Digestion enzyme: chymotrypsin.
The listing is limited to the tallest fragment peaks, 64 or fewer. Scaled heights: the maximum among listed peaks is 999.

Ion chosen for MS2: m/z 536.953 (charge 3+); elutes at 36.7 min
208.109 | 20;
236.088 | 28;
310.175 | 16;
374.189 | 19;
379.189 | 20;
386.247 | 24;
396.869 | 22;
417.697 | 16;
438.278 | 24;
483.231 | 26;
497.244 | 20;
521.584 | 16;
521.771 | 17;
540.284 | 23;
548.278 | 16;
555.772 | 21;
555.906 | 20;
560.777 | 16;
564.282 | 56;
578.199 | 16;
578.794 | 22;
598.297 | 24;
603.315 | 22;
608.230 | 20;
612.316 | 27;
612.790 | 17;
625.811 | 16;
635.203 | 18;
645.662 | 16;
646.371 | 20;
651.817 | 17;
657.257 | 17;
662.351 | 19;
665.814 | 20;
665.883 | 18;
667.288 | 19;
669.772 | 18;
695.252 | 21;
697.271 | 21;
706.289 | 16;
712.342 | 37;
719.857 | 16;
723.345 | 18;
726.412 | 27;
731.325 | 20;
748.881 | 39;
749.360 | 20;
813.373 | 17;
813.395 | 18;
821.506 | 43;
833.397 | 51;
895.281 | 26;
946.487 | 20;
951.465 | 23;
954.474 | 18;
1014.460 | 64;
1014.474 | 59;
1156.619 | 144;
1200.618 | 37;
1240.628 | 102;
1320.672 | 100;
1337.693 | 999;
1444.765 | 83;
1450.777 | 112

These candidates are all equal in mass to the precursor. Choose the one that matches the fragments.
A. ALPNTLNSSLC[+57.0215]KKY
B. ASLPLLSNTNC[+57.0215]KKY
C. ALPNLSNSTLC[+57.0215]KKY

ASLPLLSNTNC[+57.0215]KKY, candidate B.

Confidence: 99%
Explained peaks:
* 1337.693 = y11
* 1450.777 = y12
* 1240.628 = y10
* 1320.672 = y11-NH3
* 1014.474 = y8
* 564.282 = y9^2
* 712.342 = y5
* 612.316 = y10-NH3^2
* 598.297 = y4
* 438.278 = y3
* 555.772 = y9-NH3^2
* 813.395 = y6
* 310.175 = y2